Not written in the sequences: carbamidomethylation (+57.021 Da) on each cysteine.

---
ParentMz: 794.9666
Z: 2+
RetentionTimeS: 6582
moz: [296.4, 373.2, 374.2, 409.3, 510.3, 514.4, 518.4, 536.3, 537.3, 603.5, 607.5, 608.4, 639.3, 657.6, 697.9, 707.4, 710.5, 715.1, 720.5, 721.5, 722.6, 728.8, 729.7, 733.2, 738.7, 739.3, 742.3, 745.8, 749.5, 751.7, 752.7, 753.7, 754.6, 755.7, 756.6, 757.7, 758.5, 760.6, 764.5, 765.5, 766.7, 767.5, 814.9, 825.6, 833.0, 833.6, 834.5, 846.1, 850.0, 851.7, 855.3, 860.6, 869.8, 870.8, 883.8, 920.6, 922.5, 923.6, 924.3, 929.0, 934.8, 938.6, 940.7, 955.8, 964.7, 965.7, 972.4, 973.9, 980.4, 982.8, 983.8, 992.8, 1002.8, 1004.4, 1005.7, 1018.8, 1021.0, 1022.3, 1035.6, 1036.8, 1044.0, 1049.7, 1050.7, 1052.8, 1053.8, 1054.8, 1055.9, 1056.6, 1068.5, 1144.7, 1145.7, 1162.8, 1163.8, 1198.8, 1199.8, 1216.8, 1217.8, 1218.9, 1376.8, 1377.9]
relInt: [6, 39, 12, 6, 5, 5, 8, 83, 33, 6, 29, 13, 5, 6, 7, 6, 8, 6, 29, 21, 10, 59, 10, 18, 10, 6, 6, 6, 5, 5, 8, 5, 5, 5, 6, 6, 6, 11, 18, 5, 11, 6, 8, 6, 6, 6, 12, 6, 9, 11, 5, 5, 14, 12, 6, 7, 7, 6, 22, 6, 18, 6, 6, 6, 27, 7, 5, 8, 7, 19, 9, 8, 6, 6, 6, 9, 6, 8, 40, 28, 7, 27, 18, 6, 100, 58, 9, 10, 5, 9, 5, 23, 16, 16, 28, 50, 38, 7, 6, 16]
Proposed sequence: IVTILDTILAYPEK
Probability correct: 99%
Not ruled out: none
Modified residues: none; Chemical formula: C75H125N15O22; Calculated mass: 1587.9124 Da; Precursor mass error: +4.0 ppm; Explained intensity: 51%; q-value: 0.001; From protein: UvrABC system protein A (uvrA, Q601B4); Position in protein: 139-152; Protein's organism: Mesomycoplasma hyopneumoniae; Precursor neutral mass: 1587.919 Da
Peak identities:
- b3-H2O, 296.4
- y3, 373.2
- y3 iso1, 374.2
- b4-H2O, 409.3
- y4-H2O, 518.4
- y4, 536.3
- y4 iso1, 537.3
- y5, 607.5
- y5 iso1, 608.4
- y6, 720.5
- y13^2 or b7-H2O, 738.7
- b7, 756.6
- y7, 833.6
- b8-H2O, 851.7
- b8, 869.8
- b9-H2O, 964.7
- b9-H2O iso1, 965.7
- b9, 982.8
- b9 iso1, 983.8
- y9, 1049.7
- y9 iso1, 1050.7
- b10, 1053.8
- b10 iso1, 1054.8
- y10-H2O, 1144.7
- y10, 1162.8
- y10 iso1, 1163.8
- b11-H2O, 1198.8
- b11, 1216.8
- b11 iso1, 1217.8

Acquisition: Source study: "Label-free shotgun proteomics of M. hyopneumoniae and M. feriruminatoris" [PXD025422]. The study's record names Mesomycoplasma hyopneumoniae 232 and Mycoplasma feriruminatoris. Sample conditions: strain: 232; material: cells; medium: Hayflick medium without glucose with 0.5% sodium pyruvate; time: 48 h growth. Proteolysis: trypsin. Spectra were recorded on LTQ Orbitrap Velos using CID fragmentation. Fragment m/z values are accurate only to about 0.5.